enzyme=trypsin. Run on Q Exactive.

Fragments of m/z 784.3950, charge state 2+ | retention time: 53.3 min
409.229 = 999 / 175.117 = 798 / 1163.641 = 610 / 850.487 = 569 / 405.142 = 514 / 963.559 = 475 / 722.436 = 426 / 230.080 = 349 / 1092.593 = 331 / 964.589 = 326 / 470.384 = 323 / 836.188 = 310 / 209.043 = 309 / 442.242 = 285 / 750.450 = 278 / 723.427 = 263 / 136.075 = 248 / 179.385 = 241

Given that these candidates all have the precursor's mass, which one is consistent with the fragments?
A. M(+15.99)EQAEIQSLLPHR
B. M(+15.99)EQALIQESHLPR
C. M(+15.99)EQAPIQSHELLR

Candidate A.

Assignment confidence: very strong
Peaks accounted for:
175.117,y1
405.142,b3
409.229,y3
722.436,y6
850.487,y7
963.559,y8
1092.593,y9
1163.641,y10